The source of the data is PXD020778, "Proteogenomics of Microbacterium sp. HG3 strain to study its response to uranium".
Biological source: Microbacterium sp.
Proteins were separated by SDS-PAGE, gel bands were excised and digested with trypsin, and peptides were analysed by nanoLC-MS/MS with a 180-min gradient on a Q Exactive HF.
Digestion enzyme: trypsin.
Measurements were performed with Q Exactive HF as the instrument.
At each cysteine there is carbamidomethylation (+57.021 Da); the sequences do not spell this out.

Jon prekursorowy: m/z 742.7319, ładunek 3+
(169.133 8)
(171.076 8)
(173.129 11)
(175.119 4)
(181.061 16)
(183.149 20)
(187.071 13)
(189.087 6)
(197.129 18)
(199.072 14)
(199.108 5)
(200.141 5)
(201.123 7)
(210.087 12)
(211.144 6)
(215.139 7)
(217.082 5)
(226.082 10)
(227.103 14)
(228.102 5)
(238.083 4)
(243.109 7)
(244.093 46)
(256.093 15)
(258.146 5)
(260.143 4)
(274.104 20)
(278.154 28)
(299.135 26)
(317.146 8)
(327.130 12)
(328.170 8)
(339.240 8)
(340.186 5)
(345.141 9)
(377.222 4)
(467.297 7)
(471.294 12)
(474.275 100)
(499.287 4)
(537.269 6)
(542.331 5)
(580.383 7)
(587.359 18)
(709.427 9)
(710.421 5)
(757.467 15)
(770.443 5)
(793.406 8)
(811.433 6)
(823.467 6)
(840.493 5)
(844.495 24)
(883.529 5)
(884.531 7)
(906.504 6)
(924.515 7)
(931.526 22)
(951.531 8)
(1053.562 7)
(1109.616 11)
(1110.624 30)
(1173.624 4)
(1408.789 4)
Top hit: ESGAPIKQIENQSSGIIPVMK (prob. 99%)
Chemical formula: C96H164N26O32S; Explained intensity: 67%; Backbone bonds with an ion: 13 of 20
Matched peaks: 278.154 is y2; 377.222 is y3; 474.275 is y4; 587.359 is y5; 757.467 is y7; 844.495 is y8; 931.526 is y9; 1173.624 is y11; 217.082 is b2; 274.104 is b3; 345.141 is b4; 811.433 is b8; 924.515 is b9; 1053.562 is b10; 260.143 is y2-H2O; 199.072 is b2-H2O; 256.093 is b3-H2O; 327.130 is b4-H2O; 537.269 is b6-H2O; 906.504 is b9-H2O; 189.087 is a2; 317.146 is a4; 169.133 is int PV-CO; 183.149 is int PI-CO; 197.129 is int PV; 211.144 is int PI; 226.082 is int EN-H2O; 243.109 is int NQ; 244.093 is int EN; 258.146 is int SGI; 328.170 is int PVM; 339.240 is int PIK; 467.297 is int PIKQ; 499.287 is int KQIE; 580.383 is int PIKQI; 709.427 is int PIKQIE